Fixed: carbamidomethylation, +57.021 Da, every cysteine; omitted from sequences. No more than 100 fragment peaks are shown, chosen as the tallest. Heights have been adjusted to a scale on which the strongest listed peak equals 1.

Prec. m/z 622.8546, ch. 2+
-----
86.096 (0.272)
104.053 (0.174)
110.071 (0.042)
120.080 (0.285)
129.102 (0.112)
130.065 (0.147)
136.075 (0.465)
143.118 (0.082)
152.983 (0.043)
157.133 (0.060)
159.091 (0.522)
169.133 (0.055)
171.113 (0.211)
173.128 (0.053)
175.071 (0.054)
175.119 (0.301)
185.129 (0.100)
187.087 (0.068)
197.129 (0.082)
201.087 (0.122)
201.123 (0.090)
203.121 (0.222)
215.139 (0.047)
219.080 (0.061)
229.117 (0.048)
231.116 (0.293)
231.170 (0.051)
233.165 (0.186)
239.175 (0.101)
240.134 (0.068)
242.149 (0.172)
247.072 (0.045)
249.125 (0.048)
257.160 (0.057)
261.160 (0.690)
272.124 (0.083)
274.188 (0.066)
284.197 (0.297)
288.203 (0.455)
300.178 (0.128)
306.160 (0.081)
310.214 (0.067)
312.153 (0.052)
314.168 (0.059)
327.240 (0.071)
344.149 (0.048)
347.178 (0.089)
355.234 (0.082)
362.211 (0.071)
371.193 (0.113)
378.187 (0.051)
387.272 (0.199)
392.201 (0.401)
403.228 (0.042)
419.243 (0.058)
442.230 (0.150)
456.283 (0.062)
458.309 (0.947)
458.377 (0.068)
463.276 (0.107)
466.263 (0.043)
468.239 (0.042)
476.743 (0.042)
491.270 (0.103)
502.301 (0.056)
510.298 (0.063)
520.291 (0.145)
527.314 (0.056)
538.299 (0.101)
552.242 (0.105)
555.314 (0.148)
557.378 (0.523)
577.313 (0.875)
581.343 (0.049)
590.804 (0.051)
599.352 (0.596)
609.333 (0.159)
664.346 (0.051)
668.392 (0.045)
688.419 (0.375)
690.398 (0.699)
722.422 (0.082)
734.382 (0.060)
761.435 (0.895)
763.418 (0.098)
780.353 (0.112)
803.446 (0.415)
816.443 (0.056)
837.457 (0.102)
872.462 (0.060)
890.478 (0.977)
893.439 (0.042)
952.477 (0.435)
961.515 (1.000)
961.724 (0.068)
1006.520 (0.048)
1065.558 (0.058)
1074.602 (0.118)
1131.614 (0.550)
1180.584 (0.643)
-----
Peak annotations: 175.119 [y1 +R], 306.160 [y2 +M], 419.243 [y3 +L], 520.291 [y4 +T], 577.313 [y5 +G], 690.398 [y6 +L], 761.435 [y7 +A], 890.478 [y8 +E], 961.515 [y9 +A], 1074.602 [y10 +L], 1131.614 [y11 +G], 171.113 [b2 +IG], 284.197 [b3 +L], 355.234 [b4 +A], 555.314 [b6 +EA], 668.392 [b7 +L], 872.462 [y8-H2O], 466.263 [b5-H2O], 143.118 [a2], 327.240 [a4], 242.149 [internal GLA], 272.124 [internal AEA], 371.193 [internal GLAE], 86.096 [imm(L/I)], 104.053 [imm(M)]
Best candidate: IGLAEALGTLMR, high
PTMs: none; Elemental formula: C54H97N15O16S; Monoisotopic mass: 1243.6958 Da; Error: -1.0 ppm; Bonds covered: 11 of 11; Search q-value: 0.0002; Protein: D-3-phosphoglycerate dehydrogenase (PHGDH, O43175); Peptide ends: one end was not made by the enzyme

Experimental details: Sample organism: Homo sapiens. Sample details: strain: HEK293T; material: cells; genotype: overexpression of FLAG-tagged LARS; extract: anti-FLAG affinity purification, in-gel digest of LARS band. Protease for the digest: trypsin. The mass spectrometer was Orbitrap Eclipse.